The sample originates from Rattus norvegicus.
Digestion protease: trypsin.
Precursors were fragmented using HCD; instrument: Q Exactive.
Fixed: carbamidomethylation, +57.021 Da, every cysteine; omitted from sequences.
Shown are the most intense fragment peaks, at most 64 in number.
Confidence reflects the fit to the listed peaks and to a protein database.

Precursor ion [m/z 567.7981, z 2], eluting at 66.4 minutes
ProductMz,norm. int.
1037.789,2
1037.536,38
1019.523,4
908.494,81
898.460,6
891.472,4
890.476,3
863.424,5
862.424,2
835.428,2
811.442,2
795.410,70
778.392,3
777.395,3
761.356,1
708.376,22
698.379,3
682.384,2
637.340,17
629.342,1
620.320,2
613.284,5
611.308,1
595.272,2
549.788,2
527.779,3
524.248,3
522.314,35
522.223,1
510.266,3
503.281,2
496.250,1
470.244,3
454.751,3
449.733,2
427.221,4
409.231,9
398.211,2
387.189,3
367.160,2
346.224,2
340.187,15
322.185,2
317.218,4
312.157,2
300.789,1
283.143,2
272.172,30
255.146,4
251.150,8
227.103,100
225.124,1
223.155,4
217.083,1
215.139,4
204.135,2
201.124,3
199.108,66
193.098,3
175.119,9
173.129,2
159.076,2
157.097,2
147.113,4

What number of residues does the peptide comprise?
The peptide is 10 residues long.

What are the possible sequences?
PELSADLHPR - almost certain, 99%

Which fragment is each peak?
175.119,y1
272.172,y2
409.231,y3
522.314,y4
637.340,y5
708.376,y6
795.410,y7
398.211,y7(2+)
908.494,y8
454.751,y8(2+)
1037.536,y9
227.103,b2
340.187,b3
427.221,b4
613.284,b6
863.424,b8
255.146,y2-NH3
620.320,y5-NH3
777.395,y7-H2O
778.392,y7-NH3
891.472,y8-NH3
1019.523,y9-H2O
510.266,y9-H2O(2+)
595.272,b6-H2O
199.108,a2
835.428,a8
159.076,int SA
173.129,int LS-CO
201.124,int LS
223.155,int LH-CO
251.150,int LH
387.189,int LSAD

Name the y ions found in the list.
y1, y2, y3, y4, y5, y6, y7, y8 and y9.

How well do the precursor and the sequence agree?
Referenced to the computed m/z of 567.7987, the error is -1.1 ppm.

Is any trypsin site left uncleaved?
There are none.